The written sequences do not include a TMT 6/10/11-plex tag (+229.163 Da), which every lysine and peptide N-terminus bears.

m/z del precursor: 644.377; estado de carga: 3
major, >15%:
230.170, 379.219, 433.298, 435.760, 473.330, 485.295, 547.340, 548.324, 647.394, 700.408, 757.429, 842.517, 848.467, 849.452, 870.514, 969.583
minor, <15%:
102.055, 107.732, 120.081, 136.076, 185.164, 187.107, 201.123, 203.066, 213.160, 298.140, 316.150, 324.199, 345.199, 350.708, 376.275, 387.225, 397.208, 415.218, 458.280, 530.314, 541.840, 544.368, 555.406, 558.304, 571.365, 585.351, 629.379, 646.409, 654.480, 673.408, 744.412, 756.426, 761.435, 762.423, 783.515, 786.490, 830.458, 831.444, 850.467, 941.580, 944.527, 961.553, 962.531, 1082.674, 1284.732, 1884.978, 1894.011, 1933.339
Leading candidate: DLLEGLVISDVN(+0.98)GK (probable); else DLLEGLVISDVNGK with an M+1 precursor (outside chance)
PTMs: deamidation on N12
Molecular formula: C80[13C]8H149N17[15N]2O28
Calculated monoisotopic mass: 1930.1029 Da
Neutral mass: 1930.109 Da
Peak assignments (top candidate):
- b6, 870.514
- b5, 757.429
- b7, 969.583
- y3, 548.324
- y2, 433.298
- y6, 849.452
- y4, 647.394
- cleaved tag, 230.170
- a6, 842.517
- b4, 700.408
- b3, 571.365
- y5, 762.423
- y1, 376.275
- b2, 458.280
- internal ISD, 316.150
- y6-H2O, 831.444
- b10, 1284.732
- y7, 962.531
- y3-H2O, 530.314
- internal ISD-H2O, 298.140
- b8, 1082.674
- internal LV-CO, 185.164
- b1, 345.199
- internal IS, 201.123
- internal SD, 203.066
- E immonium, 102.055
- internal LV, 213.160
- y5-H2O, 744.412
- y4-H2O, 629.379
- y7-H2O, 944.527
- y4++, 324.199
- internal VISD, 415.218

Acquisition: TMT-labelled peptides; LC-MS/MS with Top10 HCD, isolation window 2, stepped collision energy 45, 60 min gradient. Enzymatic digestion was performed using trypsin. Fragmentation: HCD.